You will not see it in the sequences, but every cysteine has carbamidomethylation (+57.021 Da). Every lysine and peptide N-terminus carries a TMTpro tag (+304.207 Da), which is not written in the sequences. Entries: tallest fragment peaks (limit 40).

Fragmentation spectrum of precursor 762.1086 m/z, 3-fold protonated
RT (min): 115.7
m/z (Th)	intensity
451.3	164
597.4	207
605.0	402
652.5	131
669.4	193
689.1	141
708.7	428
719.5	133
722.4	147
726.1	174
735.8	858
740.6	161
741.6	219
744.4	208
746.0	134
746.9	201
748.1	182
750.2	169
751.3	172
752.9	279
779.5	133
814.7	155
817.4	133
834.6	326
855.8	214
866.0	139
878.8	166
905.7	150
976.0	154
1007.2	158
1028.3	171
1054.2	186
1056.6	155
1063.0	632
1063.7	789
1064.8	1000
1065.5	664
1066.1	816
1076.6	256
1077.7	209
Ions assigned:
ion	m/z
b6^2	605.0
b7^2	669.4
b8^2	726.1
y8	834.6
y14^2	905.7
b14^2	1007.2
y10	1076.6
y10 M+1	1077.7
Interpretation: GIVSKDEITFVSGAPR [90%]
Mods: only the fixed ones
Molecular formula: C90[13C]14H172N22[15N]4O30
Calculated monoisotopic mass: 2283.3084 Da
Explained intensity: 17%
Backbone bonds with an ion: 5 of 15
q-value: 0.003
Species: Homo sapiens
Precursor neutral mass: 2283.304 Da
Stretches of unproven order: G1-I2, V3-D6, T9-A14, P15-R16

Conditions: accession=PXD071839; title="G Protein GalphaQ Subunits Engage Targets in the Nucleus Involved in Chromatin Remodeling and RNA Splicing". In terms of species, the sample is from Homo sapiens. Conditions of this sample: strain: HEK293A; material: cells; extract: streptavidin pulldown of biotinylated proteins; multiplexed conditions: Galphaq(Q209L)-TurboID, Galphaq(wild type)-TurboID, TurboID-CaaX control. Enzymatic digestion was performed using trypsin. Mass spectrometer Orbitrap Fusion, fragmentation CID. Fragment masses are of low resolution, good to about 0.5 m/z.